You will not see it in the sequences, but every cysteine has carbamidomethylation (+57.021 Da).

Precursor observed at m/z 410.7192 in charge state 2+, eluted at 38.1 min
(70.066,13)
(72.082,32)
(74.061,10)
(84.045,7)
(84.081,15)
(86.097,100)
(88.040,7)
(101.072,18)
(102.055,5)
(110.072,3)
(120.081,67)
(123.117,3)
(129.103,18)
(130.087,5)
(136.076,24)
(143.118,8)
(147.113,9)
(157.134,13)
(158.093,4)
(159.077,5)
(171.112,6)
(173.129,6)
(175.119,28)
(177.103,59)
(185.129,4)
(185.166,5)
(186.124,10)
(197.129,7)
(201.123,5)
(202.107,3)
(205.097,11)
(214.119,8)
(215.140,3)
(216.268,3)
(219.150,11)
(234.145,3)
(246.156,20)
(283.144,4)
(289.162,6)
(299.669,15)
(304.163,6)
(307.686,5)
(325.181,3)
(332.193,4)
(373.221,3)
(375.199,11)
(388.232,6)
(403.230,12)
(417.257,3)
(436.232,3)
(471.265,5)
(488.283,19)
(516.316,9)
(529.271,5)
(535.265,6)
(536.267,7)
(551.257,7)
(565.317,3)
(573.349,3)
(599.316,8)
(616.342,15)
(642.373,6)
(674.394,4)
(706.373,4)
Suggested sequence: GFQLEAR - 90%; or FGQIEAR - 5%
The fragments do not clearly separate these candidates.
PTMs: none; Formula: C36H57N11O11; Error: -0.1 ppm; Intensity explained: 52%; Backbone bonds with an ion: 5 of 6; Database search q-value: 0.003; Observed mass: 819.424 Da; Order taken from the database: G1-F2
Peak assignments (first sequence): 86.097: L/I immonium, 120.081: F immonium, 177.103: a2, 175.119: y1, 246.156: y2, 488.283: y4, 101.072: Q immonium, 299.669: y5-H2O++, 616.342: y5, 205.097: b2, 375.199: y3, 599.316: y5-NH3, 84.045: E-H2O immonium, 102.055: E immonium, 158.093: y1-NH3

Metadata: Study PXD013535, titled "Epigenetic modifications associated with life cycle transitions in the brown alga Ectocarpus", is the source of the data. The sample under study is from Ectocarpus siliculosus. The protease used was trypsin. Fragmentation by HCD; spectra measured on Q Exactive HF-X.